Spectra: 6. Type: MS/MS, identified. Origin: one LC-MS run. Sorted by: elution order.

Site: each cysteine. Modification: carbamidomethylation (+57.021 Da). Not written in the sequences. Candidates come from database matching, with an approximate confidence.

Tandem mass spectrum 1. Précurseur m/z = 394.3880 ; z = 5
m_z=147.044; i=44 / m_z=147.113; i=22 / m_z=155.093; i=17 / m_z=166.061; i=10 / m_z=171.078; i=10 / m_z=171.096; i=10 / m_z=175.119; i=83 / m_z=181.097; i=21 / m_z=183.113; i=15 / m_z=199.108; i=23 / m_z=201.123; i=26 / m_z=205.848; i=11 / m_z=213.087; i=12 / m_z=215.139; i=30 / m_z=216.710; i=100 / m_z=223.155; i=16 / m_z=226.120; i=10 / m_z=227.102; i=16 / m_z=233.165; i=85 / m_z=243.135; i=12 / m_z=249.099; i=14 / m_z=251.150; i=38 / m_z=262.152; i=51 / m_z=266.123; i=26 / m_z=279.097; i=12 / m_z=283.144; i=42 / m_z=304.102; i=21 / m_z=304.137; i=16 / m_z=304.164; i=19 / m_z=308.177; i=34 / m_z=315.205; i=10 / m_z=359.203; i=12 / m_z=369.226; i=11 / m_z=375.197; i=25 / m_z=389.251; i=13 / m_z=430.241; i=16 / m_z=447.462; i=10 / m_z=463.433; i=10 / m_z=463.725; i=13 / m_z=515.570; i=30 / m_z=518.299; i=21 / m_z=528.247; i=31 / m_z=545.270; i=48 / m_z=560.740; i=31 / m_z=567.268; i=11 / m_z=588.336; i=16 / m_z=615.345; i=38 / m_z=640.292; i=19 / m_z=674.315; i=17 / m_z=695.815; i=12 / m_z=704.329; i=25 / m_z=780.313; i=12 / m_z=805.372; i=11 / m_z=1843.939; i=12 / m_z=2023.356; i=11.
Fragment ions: {"175.119": "y1", "283.144": "a2", "304.164": "y2", "375.197": "y3", "463.725": "y7²⁺", "515.570": "y12³⁺", "528.247": "y8²⁺", "640.292": "y10²⁺", "695.815": "y11-NH3²⁺", "704.329": "y11²⁺"}
Putative peptide: YFLHQSHEEREHAER
Confidence in the match: secure
Formula: C85H122N28O27; Neutral mass: 1966.904 Da

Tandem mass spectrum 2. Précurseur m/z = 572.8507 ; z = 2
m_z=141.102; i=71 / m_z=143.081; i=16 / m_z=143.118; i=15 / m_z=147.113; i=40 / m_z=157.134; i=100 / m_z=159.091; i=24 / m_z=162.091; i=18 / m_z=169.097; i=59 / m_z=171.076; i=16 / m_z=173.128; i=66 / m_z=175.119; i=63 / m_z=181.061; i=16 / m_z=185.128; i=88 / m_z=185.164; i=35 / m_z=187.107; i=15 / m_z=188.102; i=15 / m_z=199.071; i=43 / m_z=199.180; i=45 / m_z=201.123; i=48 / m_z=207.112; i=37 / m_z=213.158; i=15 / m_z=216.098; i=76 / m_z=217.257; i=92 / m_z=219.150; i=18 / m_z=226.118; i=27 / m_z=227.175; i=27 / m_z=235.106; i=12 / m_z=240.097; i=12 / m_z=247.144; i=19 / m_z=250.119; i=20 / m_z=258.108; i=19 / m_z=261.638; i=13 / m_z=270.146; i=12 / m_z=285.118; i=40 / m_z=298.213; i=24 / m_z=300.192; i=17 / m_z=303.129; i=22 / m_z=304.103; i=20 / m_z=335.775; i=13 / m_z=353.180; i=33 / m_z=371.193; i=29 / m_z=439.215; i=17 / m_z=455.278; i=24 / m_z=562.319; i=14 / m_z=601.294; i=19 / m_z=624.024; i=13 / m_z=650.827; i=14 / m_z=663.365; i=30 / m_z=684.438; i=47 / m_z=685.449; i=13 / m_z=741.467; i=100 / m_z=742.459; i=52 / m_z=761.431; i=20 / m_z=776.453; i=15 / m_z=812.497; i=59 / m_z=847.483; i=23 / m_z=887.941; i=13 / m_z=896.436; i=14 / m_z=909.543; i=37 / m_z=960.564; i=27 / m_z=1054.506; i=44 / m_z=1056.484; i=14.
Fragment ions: {"147.113": "y1", "157.134": "a2", "185.128": "b2", "298.213": "b3", "562.319": "y5", "663.365": "y6", "776.453": "y7", "847.483": "y8", "960.564": "y9"}
Putative peptide: AILALTSTLNK
Confidence in the match: secure
Formula: C51H93N13O16; Neutral mass: 1143.687 Da

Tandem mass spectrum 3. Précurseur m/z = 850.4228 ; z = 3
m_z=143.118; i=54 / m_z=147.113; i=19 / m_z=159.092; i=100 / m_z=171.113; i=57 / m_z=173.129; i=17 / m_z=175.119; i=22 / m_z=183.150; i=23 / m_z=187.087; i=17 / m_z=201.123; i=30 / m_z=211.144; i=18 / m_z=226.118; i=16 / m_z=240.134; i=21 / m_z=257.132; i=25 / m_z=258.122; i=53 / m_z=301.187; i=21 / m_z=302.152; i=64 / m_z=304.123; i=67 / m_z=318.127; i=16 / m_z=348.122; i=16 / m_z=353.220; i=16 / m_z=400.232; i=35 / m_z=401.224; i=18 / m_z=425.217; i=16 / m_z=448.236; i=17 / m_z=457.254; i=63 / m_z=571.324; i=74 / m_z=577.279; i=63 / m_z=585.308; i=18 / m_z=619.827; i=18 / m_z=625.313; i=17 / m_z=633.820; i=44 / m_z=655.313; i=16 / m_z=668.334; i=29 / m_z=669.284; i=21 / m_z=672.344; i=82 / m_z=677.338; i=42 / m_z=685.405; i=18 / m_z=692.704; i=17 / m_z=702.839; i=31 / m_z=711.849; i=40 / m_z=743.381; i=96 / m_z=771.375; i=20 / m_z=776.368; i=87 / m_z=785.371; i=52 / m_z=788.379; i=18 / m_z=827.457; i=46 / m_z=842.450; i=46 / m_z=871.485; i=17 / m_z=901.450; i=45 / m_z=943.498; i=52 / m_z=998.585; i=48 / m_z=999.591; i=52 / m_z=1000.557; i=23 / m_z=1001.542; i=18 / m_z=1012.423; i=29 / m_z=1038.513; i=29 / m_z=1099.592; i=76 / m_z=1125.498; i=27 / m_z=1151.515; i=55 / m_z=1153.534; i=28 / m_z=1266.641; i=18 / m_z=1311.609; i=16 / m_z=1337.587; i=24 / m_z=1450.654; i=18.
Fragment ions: {"159.092": "W immonium", "175.119": "y1", "226.118": "internal GPA", "400.232": "y4", "457.254": "y5", "585.308": "y6", "655.313": "y7-NH3", "672.344": "y7", "743.381": "y8", "842.450": "y9", "943.498": "y10", "1038.513": "b19-NH3²⁺", "1099.592": "y12", "1151.515": "b10", "1337.587": "b11"}
Putative peptide: SNPNHIIEDMWLGVTVASQGPAGR
Confidence in the match: probable
Formula: C110H173N33O35S; Neutral mass: 2548.247 Da

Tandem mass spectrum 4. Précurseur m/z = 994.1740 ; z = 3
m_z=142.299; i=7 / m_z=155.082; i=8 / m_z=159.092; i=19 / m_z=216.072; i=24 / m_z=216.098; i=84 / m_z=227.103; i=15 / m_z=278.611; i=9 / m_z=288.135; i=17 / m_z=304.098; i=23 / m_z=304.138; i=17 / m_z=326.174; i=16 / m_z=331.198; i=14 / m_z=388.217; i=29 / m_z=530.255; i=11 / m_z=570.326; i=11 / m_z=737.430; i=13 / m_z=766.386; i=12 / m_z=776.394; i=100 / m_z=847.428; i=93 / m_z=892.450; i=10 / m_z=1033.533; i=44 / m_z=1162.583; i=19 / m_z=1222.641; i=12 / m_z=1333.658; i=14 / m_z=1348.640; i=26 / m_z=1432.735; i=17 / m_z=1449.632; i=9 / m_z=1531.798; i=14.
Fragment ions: {"155.082": "internal GP", "159.092": "W immonium", "227.103": "internal PE", "288.135": "internal TW", "331.198": "y3", "388.217": "y4", "530.255": "b5", "766.386": "y14-NH3²⁺", "776.394": "y7", "847.428": "y8", "892.450": "b8", "1033.533": "y10", "1162.583": "y11", "1333.658": "b13", "1348.640": "y12", "1432.735": "b14", "1531.798": "b15"}
Putative peptide: GFPEVSFKPSSAVVVTWESVAPYQGPSK
Confidence in the match: probable
Formula: C139H206N32O41; Neutral mass: 2979.500 Da

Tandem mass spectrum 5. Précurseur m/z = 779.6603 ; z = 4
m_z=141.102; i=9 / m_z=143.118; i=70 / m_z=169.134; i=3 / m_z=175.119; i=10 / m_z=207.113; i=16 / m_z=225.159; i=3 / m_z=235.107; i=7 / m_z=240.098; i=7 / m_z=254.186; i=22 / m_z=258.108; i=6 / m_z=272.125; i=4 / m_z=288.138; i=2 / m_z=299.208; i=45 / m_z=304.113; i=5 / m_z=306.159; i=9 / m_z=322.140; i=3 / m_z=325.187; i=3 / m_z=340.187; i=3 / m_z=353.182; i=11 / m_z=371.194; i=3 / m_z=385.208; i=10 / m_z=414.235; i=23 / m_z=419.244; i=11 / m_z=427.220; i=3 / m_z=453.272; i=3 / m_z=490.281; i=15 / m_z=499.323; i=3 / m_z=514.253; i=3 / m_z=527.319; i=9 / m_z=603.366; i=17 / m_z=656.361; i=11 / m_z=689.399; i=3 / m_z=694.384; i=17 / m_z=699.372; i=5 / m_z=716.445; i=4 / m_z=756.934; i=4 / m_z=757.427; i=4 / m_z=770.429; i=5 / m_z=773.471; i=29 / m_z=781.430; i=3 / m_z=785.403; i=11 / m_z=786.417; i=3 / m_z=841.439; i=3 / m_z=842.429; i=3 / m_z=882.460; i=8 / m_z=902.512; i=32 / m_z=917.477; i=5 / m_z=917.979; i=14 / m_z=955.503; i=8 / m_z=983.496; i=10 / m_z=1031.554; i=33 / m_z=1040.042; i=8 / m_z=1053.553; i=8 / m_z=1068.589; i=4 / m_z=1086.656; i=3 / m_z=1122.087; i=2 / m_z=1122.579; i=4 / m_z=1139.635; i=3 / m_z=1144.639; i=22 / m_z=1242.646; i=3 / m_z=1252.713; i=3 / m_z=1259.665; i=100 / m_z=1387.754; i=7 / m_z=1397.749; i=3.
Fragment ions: {"175.119": "y1", "207.113": "a2", "235.107": "b2", "322.140": "b3", "841.439": "y14²⁺", "1053.553": "y18²⁺", "1122.087": "y19²⁺", "1122.579": "y19²⁺ M+1", "1397.749": "y24²⁺"}
Putative peptide: AYSPELIVHPVLDSPEAVRDVEQWLPR
Confidence in the match: probable
Formula: C142H219N37O42; Neutral mass: 3114.612 Da

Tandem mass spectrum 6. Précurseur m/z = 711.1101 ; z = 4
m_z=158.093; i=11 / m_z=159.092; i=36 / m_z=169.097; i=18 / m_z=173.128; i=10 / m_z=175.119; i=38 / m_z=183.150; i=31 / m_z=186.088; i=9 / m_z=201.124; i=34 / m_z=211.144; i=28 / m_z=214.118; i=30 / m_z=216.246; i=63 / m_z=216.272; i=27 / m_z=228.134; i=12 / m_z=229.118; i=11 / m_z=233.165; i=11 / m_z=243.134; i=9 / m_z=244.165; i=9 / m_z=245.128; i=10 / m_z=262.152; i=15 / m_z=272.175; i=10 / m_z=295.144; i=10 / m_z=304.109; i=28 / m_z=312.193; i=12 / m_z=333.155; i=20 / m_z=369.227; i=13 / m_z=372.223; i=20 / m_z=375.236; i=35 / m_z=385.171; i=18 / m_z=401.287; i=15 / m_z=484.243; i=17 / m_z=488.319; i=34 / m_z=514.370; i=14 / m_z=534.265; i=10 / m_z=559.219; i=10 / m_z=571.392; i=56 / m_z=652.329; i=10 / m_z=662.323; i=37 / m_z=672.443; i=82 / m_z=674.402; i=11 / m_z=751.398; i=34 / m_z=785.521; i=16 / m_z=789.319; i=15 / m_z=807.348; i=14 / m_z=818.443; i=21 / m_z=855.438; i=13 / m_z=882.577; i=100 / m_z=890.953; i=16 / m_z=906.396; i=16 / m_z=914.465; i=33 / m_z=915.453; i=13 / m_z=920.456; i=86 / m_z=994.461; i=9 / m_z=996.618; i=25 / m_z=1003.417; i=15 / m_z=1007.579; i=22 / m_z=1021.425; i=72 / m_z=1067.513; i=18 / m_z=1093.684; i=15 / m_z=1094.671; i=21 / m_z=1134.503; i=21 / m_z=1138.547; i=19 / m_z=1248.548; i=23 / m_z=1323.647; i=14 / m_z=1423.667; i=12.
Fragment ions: {"158.093": "y1-NH3", "159.092": "W immonium", "169.097": "b2", "175.119": "y1", "245.128": "y2-NH3", "262.152": "y2", "375.236": "y3", "385.171": "internal PTGE", "484.243": "internal PTGEV", "488.319": "y4", "652.329": "b7", "674.402": "y5", "751.398": "b8", "818.443": "y7", "855.438": "y15²⁺", "890.953": "y16²⁺", "914.465": "b9"}
Putative peptide: APVPTGEVYFADSFDRGTLSGWILSR
Confidence in the match: probable
Formula: C130H193N33O39; Neutral mass: 2840.411 Da
Probable co-eluting peptide: EYHETFVDINPLTGIILR, 3+, precursor 710.71. Ions: y3 401.287, y4 514.370, b4 559.219, y5 571.392, y6 672.443, y7 785.521, y8 882.577, b7 906.396, y9 996.618, b8 1021.425, b10 1248.548

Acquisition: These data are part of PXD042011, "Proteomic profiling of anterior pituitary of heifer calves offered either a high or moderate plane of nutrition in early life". The material is from Bos taurus. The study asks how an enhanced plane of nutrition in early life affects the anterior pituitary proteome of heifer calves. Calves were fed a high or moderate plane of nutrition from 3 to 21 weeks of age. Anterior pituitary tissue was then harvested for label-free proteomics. Conditions of this sample: material: anterior pituitary; time: 21 weeks of age. Peptides were produced with trypsin as the protease. Which instrument and fragmentation? Q Exactive HF and HCD.